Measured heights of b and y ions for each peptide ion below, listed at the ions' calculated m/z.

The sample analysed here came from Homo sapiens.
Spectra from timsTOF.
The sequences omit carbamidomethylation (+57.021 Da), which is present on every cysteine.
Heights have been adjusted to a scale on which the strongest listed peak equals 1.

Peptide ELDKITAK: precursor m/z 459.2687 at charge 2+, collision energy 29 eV
(243.13,0.41) b2+
(319.20,0.66) y3+
(432.28,0.57) y4+
(486.26,0.46) b4+
(560.38,0.67) y5+
(599.34,0.35) b5+
(675.40,1.00) y6+
(771.42,0.65) b7+
(788.49,0.77) y7+

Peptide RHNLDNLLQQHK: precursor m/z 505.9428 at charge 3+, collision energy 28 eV
(318.66,0.62) b5++
(412.23,0.38) y3+
(616.83,0.88) b10++
(636.32,1.00) b5+
(653.37,0.44) y5+
(750.36,0.47) b6+
(863.45,0.46) b7+

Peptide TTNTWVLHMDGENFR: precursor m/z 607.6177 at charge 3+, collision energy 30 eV
(317.15,0.14) b3+
(418.19,0.27) b4+
(436.23,0.06) y3+
(503.21,0.29) y8++
(559.76,0.25) y9++
(565.27,0.13) y4+
(609.29,0.30) y10++
(622.29,0.42) y5+
(702.33,1.00) y11++
(703.34,0.12) b6+
(737.32,0.40) y6+
(750.33,0.08) b13++
(752.85,0.23) y12++
(809.88,0.56) y13++
(860.40,0.23) y14++
(868.36,0.15) y7+
(953.48,0.06) b8+
(1005.42,0.23) y8+
(1118.50,0.17) y9+
(1217.57,0.17) y10+

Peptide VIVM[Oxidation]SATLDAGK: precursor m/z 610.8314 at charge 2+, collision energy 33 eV
(275.17,0.42) y3+
(312.23,0.28) b3+
(390.20,0.36) y4+
(459.26,0.12) b4+
(604.33,0.29) y6+
(675.37,0.09) y7+
(762.40,0.34) y8+
(831.46,0.36) b8+
(909.43,0.47) y9+
(1008.50,1.00) y10+

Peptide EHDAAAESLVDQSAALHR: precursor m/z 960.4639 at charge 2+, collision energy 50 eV
(267.11,0.66) b2+
(382.14,0.43) b3+
(453.17,1.00) b4+
(524.21,0.40) b5+
(567.34,0.20) y5+
(595.25,0.21) b6+
(654.37,0.19) y6+
(724.29,0.30) b7+
(782.43,0.72) y7+
(897.45,0.54) y8+
(924.41,0.34) b9+
(996.52,0.21) y9+
(1023.47,0.45) b10+
(1138.50,0.46) b11+
(1196.64,0.56) y11+
(1266.56,0.18) b12+
(1325.68,0.25) y12+
(1467.76,0.07) y14+

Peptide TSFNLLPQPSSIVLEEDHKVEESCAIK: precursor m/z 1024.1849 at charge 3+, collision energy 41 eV
(450.20,0.56) b4+
(491.26,0.61) y4+
(563.28,1.00) b5+
(578.30,0.37) y5+
(676.37,0.52) b6+
(707.34,0.29) y6+
(901.48,0.51) b8+
(1085.54,0.08) y19++
(1198.09,0.93) y21++
(1200.60,0.36) y10+
(1254.64,0.24) y22++